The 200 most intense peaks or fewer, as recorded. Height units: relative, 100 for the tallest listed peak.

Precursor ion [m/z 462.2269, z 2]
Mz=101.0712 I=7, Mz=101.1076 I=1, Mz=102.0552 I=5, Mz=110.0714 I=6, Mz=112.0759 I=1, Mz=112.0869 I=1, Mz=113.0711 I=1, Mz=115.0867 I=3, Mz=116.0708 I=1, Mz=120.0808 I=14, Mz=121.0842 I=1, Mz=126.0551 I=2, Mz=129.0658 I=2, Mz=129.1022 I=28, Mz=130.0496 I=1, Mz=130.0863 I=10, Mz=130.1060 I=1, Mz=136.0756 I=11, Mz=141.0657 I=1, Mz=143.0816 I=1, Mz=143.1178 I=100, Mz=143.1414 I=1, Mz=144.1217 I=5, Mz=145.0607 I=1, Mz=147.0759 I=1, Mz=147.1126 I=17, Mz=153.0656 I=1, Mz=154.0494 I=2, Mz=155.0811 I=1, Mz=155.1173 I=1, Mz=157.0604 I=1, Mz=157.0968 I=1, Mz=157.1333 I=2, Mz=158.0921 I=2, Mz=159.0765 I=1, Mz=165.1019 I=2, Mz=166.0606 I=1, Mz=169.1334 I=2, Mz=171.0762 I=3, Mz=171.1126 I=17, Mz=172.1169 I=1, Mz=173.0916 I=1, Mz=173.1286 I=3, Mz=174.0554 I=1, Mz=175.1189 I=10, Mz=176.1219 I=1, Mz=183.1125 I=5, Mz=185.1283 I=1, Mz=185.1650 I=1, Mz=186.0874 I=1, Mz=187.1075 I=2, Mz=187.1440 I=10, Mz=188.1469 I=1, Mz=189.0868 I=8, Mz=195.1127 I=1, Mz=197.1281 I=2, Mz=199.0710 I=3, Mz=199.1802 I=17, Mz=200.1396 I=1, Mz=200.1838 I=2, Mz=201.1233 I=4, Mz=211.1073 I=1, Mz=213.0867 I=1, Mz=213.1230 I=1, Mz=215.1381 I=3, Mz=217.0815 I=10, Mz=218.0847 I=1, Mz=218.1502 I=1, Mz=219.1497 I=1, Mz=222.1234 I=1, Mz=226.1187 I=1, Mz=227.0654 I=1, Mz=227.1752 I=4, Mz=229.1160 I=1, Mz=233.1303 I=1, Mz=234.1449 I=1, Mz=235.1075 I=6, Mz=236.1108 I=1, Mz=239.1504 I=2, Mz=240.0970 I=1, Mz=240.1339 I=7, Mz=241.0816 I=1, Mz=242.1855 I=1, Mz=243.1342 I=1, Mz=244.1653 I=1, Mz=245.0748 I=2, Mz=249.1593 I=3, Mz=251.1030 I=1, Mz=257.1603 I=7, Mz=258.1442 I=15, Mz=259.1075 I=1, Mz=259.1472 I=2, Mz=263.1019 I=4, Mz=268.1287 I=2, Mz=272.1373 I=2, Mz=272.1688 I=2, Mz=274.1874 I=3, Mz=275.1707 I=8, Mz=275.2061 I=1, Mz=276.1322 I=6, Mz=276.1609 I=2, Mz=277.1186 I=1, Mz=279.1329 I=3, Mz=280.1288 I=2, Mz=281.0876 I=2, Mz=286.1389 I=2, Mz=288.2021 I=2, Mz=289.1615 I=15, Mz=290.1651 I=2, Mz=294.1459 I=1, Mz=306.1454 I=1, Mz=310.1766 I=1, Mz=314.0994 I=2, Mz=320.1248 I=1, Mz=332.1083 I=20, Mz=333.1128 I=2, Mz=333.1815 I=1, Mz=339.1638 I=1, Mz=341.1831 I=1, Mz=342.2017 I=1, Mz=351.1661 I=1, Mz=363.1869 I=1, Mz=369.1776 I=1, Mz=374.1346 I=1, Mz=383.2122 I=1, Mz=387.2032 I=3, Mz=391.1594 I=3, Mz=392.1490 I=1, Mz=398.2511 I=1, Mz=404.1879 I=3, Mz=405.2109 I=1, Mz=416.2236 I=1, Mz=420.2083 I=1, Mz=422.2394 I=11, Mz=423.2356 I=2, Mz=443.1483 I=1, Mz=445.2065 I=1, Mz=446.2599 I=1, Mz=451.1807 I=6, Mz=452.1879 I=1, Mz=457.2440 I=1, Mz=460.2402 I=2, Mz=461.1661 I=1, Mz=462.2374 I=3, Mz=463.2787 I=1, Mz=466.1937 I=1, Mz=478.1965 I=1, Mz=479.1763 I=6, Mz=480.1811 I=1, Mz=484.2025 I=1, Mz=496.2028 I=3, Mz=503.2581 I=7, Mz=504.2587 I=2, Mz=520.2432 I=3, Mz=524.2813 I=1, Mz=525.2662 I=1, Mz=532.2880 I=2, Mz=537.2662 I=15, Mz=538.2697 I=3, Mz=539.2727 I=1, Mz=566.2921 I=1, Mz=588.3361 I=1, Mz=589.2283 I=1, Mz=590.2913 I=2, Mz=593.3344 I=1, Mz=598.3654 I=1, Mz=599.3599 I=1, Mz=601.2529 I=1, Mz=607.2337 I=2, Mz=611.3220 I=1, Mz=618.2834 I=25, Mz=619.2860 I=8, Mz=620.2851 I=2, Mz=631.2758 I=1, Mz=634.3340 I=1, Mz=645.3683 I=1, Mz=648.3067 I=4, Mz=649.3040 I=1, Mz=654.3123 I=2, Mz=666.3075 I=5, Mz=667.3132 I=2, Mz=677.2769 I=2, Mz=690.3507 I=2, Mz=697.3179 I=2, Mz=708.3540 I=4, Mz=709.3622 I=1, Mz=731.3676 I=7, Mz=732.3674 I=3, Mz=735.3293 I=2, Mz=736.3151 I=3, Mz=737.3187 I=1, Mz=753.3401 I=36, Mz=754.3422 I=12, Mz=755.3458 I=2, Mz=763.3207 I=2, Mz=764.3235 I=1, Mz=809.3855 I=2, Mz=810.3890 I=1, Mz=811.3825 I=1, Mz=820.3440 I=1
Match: GLSEDFQK [99%]
Modifications: none; Molecular formula: C40H62N10O15; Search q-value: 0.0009; Taxon: Homo sapiens
Marked peaks: [(101.0712, "immonium Q"), (101.1076, "immonium K"), (102.0552, "immonium E"), (120.0808, "immonium F"), (121.0842, "immonium F iso1"), (129.1022, "y1-18"), (130.0863, "y1-17"), (130.1060, "y1-18 iso1"), (143.1178, "a2"), (144.1217, "a2 iso1"), (147.1126, "y1"), (171.1126, "b2"), (172.1169, "b2 iso1"), (173.1286, "int. LS-28"), (183.1125, "int. LS-18"), (189.0868, "int. SE-28"), (199.0710, "int. SE-18"), (201.1233, "int. LS"), (217.0815, "int. SE"), (218.0847, "int. SE iso1"), (227.0654, "int. ED-18"), (235.1075, "int. DF-28"), (236.1108, "int. DF-28 iso1"), (240.1339, "b3-18"), (245.0748, "int. ED"), (257.1603, "y2-18"), (258.1442, "b3"), (259.1472, "b3 iso1"), (263.1019, "int. DF"), (275.1707, "y2"), (276.1322, "int. FQ"), (314.0994, "int. SED-18"), (332.1083, "int. SED"), (333.1128, "int. SED iso1"), (369.1776, "b4-18"), (391.1594, "int. DFQ"), (405.2109, "y3-17"), (422.2394, "y3"), (479.1763, "int. SEDF"), (480.1811, "int. SEDF iso1"), (484.2025, "b5-18"), (520.2432, "y4-17"), (537.2662, "y4"), (538.2697, "y4 iso1"), (539.2727, "y4 iso2"), (631.2758, "b6-18"), (666.3075, "y5"), (667.3132, "y5 iso1"), (735.3293, "y6-18"), (736.3151, "y6-17"), (737.3187, "y6-17 iso1"), (753.3401, "y6"), (754.3422, "y6 iso1"), (755.3458, "y6 iso2")]

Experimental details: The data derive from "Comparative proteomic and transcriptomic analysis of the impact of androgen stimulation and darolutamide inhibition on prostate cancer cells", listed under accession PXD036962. In terms of species, the sample is from Homo sapiens. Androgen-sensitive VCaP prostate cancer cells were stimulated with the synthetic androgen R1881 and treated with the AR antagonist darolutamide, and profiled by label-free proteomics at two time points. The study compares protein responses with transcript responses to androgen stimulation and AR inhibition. Recorded for this sample: strain: VCaP; material: prostate cancer cell line. Digestion was done with trypsin. Setup: Q Exactive Plus, HCD.